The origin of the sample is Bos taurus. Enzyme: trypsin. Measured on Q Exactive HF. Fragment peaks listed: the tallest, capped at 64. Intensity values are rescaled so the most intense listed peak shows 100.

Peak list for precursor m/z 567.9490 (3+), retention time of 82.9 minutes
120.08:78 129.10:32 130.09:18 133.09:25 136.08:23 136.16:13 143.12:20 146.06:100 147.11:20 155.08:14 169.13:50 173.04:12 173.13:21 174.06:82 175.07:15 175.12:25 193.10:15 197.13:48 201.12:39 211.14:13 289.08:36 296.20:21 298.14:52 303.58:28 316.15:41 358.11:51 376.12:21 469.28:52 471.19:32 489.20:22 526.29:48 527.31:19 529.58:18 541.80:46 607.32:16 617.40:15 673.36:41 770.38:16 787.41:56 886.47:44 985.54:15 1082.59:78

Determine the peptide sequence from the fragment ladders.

Precursor: m/z 567.9490; charge: 3+; neutral mass: 1700.825 Da.

y ladder, starting at 19.018 for water plus a proton, read from the C-terminus:
y1 147.11: +128.09 = K
y 469.28: +322.17 = an unread stretch
y 526.29: +57.01 = G
y 673.36: +147.07 = F
y 787.41: +114.05 = N
y 886.47: +99.06 = V
y 985.54: +99.07 = V
y 1082.59: +97.05 = P
From the final y ion to the full peptide (MH+): 619.24 = an unread stretch

Starting from a proton (1.007), the b series reads from the N-terminus:
b1 174.06: +173.05 = M with the terminal +42.01
b2 289.08: +115.02 = D
b3 376.12: +87.04 = S
b4 489.20: +113.08 = L/I

From b 489.20, y 1082.59 and the neutral mass: 131.05 = M

Sequence with mass gaps: (+42.01)-MDSLMPVVNFG<322.17>K. Any L could be I.

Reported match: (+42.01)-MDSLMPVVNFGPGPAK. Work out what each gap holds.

PGPA accounts for the 322.17 gap (calc. 322.164).
The whole peptide comes to 1700.827 Da, against 1700.825 measured.

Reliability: 0.99
Annotation: 146.06 (a1); 174.06 (b1); 120.08 (imm. F); 1082.59 (y11); 787.41 (y8); 298.14 (internal DSL-H2O); 469.28 (y5); 358.11 (b3-H2O); 169.13 (internal PV-CO); 526.29 (y6); 197.13 (internal PV); 541.80 (y11++); 886.47 (y9); 316.15 (internal DSL); 673.36 (y7); 201.12 (y2-NH3); 289.08 (b2); 471.19 (b4-H2O); 129.10 (y1-H2O); 489.20 (b4); 296.20 (internal PVV); 376.12 (b3); 147.11 (y1); 130.09 (y1-NH3); 607.32 (y12++); 770.38 (y8-NH3); 985.54 (y10); 155.08 (internal GP)